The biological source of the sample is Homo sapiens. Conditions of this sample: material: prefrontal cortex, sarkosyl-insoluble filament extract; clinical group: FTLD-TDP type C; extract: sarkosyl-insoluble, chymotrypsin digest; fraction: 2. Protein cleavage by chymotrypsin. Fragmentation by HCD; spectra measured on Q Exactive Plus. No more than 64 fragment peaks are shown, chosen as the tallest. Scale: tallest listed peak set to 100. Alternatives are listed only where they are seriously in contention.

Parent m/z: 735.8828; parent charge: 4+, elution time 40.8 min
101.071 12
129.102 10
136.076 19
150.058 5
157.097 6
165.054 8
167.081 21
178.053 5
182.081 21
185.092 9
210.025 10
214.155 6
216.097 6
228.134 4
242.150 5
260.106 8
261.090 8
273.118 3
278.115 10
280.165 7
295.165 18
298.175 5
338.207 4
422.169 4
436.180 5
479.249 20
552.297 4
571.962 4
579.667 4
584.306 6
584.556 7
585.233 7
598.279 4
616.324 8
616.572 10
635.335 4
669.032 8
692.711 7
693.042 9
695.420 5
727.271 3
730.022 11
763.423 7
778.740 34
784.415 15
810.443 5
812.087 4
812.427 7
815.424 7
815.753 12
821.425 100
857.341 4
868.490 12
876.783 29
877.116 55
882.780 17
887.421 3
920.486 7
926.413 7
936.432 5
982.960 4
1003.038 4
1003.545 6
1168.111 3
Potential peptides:
1. IARKPEDRSSEKKPLPGN[Deamidated]AEEQPSLY (prob. 75%)
2. IARKPEDRSSEKKPLPGNAEEQPSLY selected as M+1 (prob. 5%)
Protein: Novel acetylcholine receptor chaperone (TMEM35A, Q53FP2) | Measured neutral mass: 2939.502 Da
Identified fragments (best match): Imm-Q (101.071); Imm-Y (136.076); internal-PS-CO (157.097); internal-PS-H2O (167.081); y1+ (182.081); internal-PS (185.092); internal-PSL-H2O (280.165); y2+ (295.165); internal-PSL (298.175); y4+ (479.249); b11++ (635.335); b18+++ (669.032); b19+++ (692.711); b19+++ isotope (693.042); b6+ (695.420); b13++ (763.423); b21+++ (778.740); b7+ (810.443); b22+++ (821.425); b15++ (868.490); b24+++ (882.780); b25+++ (920.486); y8+ (936.432); b18++ (1003.038); b18++ isotope (1003.545)